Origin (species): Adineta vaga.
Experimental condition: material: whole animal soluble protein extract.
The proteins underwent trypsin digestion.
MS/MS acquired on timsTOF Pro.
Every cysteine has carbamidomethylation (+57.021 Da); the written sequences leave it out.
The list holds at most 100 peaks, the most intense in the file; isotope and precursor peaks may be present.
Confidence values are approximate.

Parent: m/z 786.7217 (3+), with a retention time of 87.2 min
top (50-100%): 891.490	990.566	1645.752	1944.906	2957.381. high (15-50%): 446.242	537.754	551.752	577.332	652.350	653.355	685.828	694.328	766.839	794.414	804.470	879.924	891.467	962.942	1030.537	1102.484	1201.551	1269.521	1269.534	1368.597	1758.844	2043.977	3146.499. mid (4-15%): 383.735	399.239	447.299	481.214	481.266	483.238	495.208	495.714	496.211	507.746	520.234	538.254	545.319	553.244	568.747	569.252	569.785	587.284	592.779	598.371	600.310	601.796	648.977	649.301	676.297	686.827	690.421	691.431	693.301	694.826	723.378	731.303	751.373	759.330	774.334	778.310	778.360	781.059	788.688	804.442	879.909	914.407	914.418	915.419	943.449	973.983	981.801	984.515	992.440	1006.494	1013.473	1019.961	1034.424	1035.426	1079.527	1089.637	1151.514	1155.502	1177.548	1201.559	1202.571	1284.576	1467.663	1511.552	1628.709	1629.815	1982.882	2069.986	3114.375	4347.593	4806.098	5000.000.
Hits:
  AYFKPSDEDTDVVSNLMSVLK 0.90
Mods: none
Monoisotopic mass: 2357.1461 Da
Precursor error: -1.2 ppm
Precursor neutral mass: 2357.143 Da
Residues whose order the peaks leave open: A1-D11, M17-K21
Peak identities: 545.319 y10++, 568.747 b10-H2O++, 569.252 b10-H2O++ isotope, 577.332 y5, 676.297 b12-NH3++, 690.421 y6, 781.059 p-NH3+++, 804.470 y7, 891.490 y8, 990.566 y9, 1089.637 y10, 1269.521 b11, 1368.597 b12, 1467.663 b13, 1982.882 b18-NH3
Probably mixed in: AGSVWVNTYDNFDPAAPFGGFK (3+, m/z 787.37): 600.310 b6, 723.378 y7, 794.414 y8, 891.467 y9, 1006.494 y10